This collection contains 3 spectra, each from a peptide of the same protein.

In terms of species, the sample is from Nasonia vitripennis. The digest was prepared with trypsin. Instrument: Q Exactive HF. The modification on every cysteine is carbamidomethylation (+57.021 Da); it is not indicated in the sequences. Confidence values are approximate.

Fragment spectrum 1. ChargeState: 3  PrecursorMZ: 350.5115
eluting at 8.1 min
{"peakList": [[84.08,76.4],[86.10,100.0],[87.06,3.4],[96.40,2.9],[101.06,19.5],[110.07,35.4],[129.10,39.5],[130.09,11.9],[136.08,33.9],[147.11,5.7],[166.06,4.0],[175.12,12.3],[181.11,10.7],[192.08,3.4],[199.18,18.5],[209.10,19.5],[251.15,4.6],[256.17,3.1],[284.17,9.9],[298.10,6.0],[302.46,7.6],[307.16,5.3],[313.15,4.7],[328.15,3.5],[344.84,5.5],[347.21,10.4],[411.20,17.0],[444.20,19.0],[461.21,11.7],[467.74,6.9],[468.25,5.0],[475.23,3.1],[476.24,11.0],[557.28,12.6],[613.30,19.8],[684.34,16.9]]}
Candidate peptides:
* KGGSYLCHK	high, 99%
Peak identities: 147.11 (y(1) +K), 284.17 (y(2) +H), 444.20 (y(3) +C), 557.28 (y(4) +L), 461.21 (y(8) 2+), 129.10 (y(1)-H2O), 130.09 (y(1)-NH3), 313.15 (b(4)-NH3), 475.23 (b(5)-H2O), 344.84 (parent-NH3 3+), 298.10 (int(CH)), 84.08 (immonium K-NH3), 86.10 (immonium L/I), 110.07 (immonium H), 136.08 (immonium Y)

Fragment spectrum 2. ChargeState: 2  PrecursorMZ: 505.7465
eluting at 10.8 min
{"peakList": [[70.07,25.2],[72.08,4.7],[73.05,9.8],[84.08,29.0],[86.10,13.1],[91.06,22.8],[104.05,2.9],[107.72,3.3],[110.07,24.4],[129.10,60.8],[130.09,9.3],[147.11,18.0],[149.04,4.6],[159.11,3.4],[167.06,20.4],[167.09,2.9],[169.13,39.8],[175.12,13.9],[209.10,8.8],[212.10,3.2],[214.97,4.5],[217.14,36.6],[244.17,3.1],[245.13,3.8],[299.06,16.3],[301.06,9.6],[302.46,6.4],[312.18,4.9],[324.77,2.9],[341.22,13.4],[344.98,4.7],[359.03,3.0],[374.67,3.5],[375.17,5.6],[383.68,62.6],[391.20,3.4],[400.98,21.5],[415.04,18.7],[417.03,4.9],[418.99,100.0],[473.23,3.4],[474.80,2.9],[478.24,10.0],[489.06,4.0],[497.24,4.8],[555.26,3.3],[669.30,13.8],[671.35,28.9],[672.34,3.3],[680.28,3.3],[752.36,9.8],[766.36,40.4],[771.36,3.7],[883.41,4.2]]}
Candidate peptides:
* LMPNNEHR	high, 99%
Peak identities: 175.12 (y(1) +R), 312.18 (y(2) +H), 555.26 (y(4) +NE), 669.30 (y(5) +N), 766.36 (y(6) +P), 383.68 (y(6) 2+), 245.13 (b(2) +LM), 374.67 (y(6)-H2O 2+), 375.17 (y(6)-NH3 2+), 217.14 (a(2)), 70.07 (immonium P), 86.10 (immonium L/I), 104.05 (immonium M), 110.07 (immonium H)

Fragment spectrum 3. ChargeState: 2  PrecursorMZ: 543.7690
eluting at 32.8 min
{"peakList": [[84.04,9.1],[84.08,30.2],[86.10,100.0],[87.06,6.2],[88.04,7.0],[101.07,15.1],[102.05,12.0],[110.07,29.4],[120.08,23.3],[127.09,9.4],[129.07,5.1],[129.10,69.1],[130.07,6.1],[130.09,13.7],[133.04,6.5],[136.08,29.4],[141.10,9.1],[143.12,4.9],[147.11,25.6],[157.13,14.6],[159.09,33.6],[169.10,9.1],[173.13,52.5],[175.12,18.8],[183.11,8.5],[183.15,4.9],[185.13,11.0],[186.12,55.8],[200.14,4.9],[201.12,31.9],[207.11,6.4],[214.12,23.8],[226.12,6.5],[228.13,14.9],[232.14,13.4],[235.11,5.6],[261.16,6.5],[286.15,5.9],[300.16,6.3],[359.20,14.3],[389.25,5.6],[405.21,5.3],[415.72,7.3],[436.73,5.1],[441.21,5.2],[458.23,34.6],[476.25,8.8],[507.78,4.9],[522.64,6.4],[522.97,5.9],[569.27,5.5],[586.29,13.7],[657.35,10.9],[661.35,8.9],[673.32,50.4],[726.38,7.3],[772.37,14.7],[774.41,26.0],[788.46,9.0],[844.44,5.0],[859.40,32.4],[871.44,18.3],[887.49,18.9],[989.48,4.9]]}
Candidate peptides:
* GAVWSQPEGR	high, 99%
Peak identities: 175.12 (y(1) +R), 232.14 (y(2) +G), 458.23 (y(4) +PE), 586.29 (y(5) +Q), 673.32 (y(6) +S), 859.40 (y(7) +W), 129.07 (b(2) +GA), 228.13 (b(3) +V), 441.21 (y(4)-NH3), 569.27 (y(5)-NH3), 101.07 (a(2)), 200.14 (a(3)), 84.04 (immonium E-H2O), 102.05 (immonium E), 159.09 (immonium W)

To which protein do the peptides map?
Sulfatase-modifying factor enzyme-like domain-containing protein (A0A7M7G2P8).

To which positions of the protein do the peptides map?
GAVWSQPEGR (232-241), LMPNNEHR (297-304), KGGSYLCHK (377-385).

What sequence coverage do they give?
27 of 416 residues covered (6%).